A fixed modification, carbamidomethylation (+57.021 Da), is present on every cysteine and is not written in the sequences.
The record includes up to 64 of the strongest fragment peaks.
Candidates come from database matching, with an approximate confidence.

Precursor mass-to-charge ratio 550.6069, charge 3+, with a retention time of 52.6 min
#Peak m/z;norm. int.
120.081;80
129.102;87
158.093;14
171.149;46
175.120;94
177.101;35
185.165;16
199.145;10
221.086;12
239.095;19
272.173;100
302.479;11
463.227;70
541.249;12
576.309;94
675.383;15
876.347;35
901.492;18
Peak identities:
y1 +R	175.120
y4 +SNS	463.227
y5 +I	576.309
y6 +V	675.383
b5	541.249
b8 +GYD	876.347
y1-NH3	158.093
a2	177.101
internal VV-CO	171.149
internal VV	199.145
immonium F	120.081
Peptide call: GFAQHGYDVVISNSR (0.90)
Elemental formula: C72H108N22O23; Theoretical neutral mass: 1648.7958 Da; Error: +1.9 ppm; Explained intensity: 66%; Bond coverage: 6 of 14; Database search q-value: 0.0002; Residues the ladder does not order: G1-H5, G6-D8, S12-S14

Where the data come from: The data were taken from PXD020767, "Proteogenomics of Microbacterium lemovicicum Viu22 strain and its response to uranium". The material is from Microbacterium sp. LEw-1055. Proteins separated by SDS-PAGE, bands sliced and digested with trypsin; peptides analysed by nanoLC-MS/MS on a Q Exactive HF with a 180-min gradient. The sample: strain: Viu22. The peptides result from digestion with trypsin. Mass spectrometer used: Q Exactive HF.